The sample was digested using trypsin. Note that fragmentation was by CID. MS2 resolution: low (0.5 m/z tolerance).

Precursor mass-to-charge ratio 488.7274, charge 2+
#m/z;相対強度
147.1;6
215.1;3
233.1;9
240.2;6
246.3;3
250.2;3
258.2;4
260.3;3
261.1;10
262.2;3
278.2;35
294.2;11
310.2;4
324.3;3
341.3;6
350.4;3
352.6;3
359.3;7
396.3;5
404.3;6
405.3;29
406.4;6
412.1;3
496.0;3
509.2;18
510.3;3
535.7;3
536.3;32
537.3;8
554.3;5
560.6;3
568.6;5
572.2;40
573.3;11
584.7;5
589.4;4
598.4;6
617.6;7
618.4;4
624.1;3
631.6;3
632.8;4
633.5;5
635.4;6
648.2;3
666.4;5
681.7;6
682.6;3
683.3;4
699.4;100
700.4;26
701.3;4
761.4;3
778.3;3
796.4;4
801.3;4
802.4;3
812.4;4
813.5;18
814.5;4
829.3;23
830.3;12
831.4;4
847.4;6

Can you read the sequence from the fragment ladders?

Neutral precursor mass: 975.440 Da, from m/z 488.7274 at charge 2+.

y ions read from the C-terminal end; the starting point is water plus a proton (19.018):
y1 147.1: +128.1 = K/Q
y2 294.2: +147.1 = a mass that would fit F, or M(+15.99)
y4 536.3: +242.1 = maybe E + L/I, or K/Q + N; order not shown
y5 699.4: +163.1 = Y
y6 813.5: +114.1 = N
From the final y ion to the whole peptide (MH+): 162.9 = Y

b series (read from the N-terminus; start 1.007, a proton):
b2 278.2: +277.2 = maybe N + Y; order not shown
b4 554.3: +276.1 = maybe E + F, or E + M(+15.99), or L/I + Y; order not shown
b5 683.3: +129.0 = E
(MH+ - H2O) less the final b ion: 275.1 = maybe C(+57.02) + D, or F + K/Q, or K/Q + M(+15.99); order not shown

Joining the ladders at b 554.3 and y 536.3: 113.1 = L/I

That gives YNYLE(147.1 Da)(K/Q); these steps do not settle the rest. I and L are not distinguished.

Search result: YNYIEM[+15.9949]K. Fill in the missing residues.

M[+15.9949] weighs 147.035, for the gap of 147.1.
The peptide's calculated mass is 975.437 Da.

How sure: secure
Fragment ions: y1 147.1 | a2 250.2 | b2-NH3 261.1 | b2 278.2 | y2 294.2 | y3-H2O 405.3 | y3-H2O iso1 406.4 | y4 536.3 | b4 554.3 | b5-NH3 666.4 | b5 683.3 | y5 699.4 | y5 iso1 700.4 | y6-NH3 796.4 | b6-H2O 812.4 | y6 813.5 | y6 iso1 814.5